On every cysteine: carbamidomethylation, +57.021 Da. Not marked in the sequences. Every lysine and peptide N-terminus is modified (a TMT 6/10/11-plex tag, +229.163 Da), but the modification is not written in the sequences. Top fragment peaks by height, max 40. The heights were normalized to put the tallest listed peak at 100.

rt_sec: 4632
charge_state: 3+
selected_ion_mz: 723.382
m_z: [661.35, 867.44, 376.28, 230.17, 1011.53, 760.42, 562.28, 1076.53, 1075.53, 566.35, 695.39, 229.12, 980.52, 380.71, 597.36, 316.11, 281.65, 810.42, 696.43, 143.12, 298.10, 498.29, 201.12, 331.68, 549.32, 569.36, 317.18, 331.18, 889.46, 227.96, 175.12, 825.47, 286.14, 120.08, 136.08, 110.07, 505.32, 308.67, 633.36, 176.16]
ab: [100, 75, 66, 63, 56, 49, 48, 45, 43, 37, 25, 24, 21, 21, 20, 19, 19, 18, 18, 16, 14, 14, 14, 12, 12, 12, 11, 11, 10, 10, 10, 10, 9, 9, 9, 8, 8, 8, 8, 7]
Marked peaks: 376.28 is y1 +K | 566.35 is y2 +W(kyn) | 695.39 is y3 +E | 810.42 is y4 +D | 867.44 is y5 +G | 980.52 is y6 +L | 562.28 is b3 +M(ox)GQ | 661.35 is b4 +V | 760.42 is b5 +V | 889.46 is b6 +E | 1075.53 is b8 +AD | 549.32 is y2-17 | 498.29 is b3-64 | 597.36 is b4-64 | 825.47 is b6-64 | 1011.53 is b8-64 | 633.36 is a4 | 201.12 is int VE-28 | 229.12 is int VE | 286.14 is int LGD | 298.10 is int EAD-18 | 316.11 is int EAD | 230.17 is whole tag | 1076.53 is b8 iso1
Putative peptide: M(ox)GQVVEADILGDEW(kyn)K (90%)
Formula: C89[13C]8H156N20[15N]2O31S; Theoretical neutral mass: 2167.1237 Da; Observed mass: 2167.124 Da; Residues the ladder does not order: M1-Q3, A7-D8

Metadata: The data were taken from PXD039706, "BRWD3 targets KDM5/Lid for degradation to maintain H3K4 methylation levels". The sample material stems from Drosophila melanogaster. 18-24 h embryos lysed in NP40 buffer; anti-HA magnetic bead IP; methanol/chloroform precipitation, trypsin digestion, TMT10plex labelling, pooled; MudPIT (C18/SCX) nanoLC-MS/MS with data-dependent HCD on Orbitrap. Sample details: material: embryos; time: 18-24 h after egg laying; extract: anti-HA immunoprecipitation; mixed conditions: BRWD3-HA IP and Oregon-R control IP, 3 replicates each. Enzyme: trypsin. Precursors were fragmented using HCD; instrument: Orbitrap Fusion.